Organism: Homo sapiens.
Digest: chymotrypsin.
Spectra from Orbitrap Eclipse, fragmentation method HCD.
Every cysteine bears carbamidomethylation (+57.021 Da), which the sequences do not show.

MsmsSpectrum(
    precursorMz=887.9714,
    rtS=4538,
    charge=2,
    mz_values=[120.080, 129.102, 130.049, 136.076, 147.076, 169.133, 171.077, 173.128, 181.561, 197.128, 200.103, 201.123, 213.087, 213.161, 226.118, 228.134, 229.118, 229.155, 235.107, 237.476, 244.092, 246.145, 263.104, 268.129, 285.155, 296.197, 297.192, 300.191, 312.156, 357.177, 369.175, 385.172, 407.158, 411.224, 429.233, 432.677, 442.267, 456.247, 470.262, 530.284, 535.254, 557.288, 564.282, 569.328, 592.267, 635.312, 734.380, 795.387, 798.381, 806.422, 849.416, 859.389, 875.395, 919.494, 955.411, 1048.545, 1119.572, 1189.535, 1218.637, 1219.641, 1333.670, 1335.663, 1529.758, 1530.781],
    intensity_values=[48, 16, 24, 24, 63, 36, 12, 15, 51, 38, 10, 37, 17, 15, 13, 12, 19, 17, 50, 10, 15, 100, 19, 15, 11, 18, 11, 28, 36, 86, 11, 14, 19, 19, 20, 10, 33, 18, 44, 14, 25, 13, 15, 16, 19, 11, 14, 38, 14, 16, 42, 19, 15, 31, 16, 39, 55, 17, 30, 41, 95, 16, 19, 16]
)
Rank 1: SLVANPSHLEAVDPVVQ
Certainty: 0.99
Mods: none
Precursor mass error: +1.2 ppm
Matched intensity: 44%
Bonds covered: 10 of 16
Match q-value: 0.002
Observed mass: 1773.928 Da
Termini: one end was not made by the enzyme
Order not fixed by the main ion series: S1-L2, A4-H8, P14-V15
Peaks accounted for: y1-NH3 = 130.049, y1 = 147.076, a2 = 173.128, b2 = 201.123, y2-H2O = 228.134, y2-NH3 = 229.118, y2 = 246.145, internal VAN = 285.155, internal PVV = 296.197, b3 = 300.191, internal VDP = 312.156, internal VDPV = 411.224, y4 = 442.267, y5 = 557.288, internal PSHLEA = 635.312, b8 = 806.422, b9 = 919.494, b10 = 1048.545, b11 = 1119.572, b12 = 1218.637, b12 iso1 = 1219.641, b13 = 1333.670